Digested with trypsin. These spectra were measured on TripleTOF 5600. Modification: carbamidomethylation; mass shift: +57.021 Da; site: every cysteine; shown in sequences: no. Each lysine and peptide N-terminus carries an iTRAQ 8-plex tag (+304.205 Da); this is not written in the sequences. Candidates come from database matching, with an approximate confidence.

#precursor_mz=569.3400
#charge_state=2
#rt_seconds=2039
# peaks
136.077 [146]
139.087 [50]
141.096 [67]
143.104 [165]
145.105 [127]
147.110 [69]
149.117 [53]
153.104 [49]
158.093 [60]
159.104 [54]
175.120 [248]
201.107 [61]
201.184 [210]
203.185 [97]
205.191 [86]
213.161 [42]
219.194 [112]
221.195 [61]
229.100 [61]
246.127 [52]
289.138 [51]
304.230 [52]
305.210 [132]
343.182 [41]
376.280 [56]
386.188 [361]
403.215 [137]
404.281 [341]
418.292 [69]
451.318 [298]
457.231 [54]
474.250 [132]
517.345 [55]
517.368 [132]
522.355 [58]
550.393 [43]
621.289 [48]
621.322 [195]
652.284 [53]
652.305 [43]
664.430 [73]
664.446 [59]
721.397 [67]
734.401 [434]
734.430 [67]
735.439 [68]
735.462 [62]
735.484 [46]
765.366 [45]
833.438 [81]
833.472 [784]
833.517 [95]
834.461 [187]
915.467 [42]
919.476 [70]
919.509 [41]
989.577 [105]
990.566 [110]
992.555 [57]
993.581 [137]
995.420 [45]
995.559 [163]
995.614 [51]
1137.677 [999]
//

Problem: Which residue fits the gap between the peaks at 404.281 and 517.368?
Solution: The spacing of 113.087 matches leucine or isoleucine (L/I), whose residue mass is 113.084.

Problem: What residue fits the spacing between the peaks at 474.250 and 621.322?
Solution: The spacing comes out at 147.072. That corresponds to phenylalanine (F), residue mass 147.068.

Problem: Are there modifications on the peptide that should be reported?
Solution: Modifications to report: none.

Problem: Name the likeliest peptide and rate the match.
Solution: VLFAPMR - 99%

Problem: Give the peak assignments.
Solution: 158.093 [y1-NH3], 175.120 [y1], 289.138 [y2-NH3], 376.280 [a1], 386.188 [y3-NH3], 403.215 [y3], 404.281 [b1], 457.231 [y4-NH3], 474.250 [y4], 517.368 [b2], 621.322 [y5], 664.430 [b3], 734.401 [y6], 735.462 [b4], 1137.677 [precursor]

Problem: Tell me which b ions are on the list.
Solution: b1, b2, b3 and b4.

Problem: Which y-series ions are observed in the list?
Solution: y1, y3, y4, y5 and y6.

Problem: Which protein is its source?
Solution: Major vault protein (MVP, A0ABI7ZBV4), residues 43 to 49; the same sequence is also encoded elsewhere (other genes: 1).